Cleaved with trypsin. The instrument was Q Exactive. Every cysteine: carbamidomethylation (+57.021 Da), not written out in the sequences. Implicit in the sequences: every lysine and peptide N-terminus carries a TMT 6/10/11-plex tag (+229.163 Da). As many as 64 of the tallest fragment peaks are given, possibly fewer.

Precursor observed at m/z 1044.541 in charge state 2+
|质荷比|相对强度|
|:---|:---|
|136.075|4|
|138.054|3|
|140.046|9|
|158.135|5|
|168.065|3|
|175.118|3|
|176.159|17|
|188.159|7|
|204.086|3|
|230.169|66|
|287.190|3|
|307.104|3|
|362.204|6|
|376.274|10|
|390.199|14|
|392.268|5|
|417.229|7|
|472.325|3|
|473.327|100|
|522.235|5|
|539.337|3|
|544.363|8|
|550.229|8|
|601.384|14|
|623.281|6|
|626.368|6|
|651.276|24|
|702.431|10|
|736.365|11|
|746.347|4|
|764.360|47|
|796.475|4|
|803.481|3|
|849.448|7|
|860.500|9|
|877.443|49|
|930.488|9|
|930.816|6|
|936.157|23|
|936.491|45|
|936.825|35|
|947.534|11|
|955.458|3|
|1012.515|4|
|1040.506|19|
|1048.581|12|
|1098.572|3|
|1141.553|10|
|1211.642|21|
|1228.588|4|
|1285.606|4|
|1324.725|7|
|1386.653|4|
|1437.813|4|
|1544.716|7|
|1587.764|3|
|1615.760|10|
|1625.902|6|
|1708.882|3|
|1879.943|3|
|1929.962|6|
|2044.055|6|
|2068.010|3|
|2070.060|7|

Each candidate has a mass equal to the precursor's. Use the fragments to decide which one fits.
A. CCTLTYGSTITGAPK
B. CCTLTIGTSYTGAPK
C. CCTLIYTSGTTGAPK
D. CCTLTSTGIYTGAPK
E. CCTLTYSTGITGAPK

Chosen: C (CCTLIYTSGTTGAPK). Matched b and y ions stand at 14 for A, 14 for B, 24 for C, 14 for D and 14 for E.

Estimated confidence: 99%
Peak identities:
473.33,y2
230.17,tag ion
877.44,b5
764.36,b4
651.28,b3
1211.64,y10
1040.51,b6
601.38,y4
390.20,b1
1048.58,y9
947.53,y8
736.37,a4
376.27,y1
1615.76,b13
702.43,y5
1141.55,b7
860.50,y7
544.36,y3
550.23,b2
1324.73,y11
1544.72,b12
849.45,a5
623.28,a3
362.20,a1
522.24,a2
1386.65,b10
1228.59,b8
1285.61,b9
1012.52,a6
746.35,b4-H2O
1437.81,y12
136.08,imm. Y
803.48,y6
1587.76,a13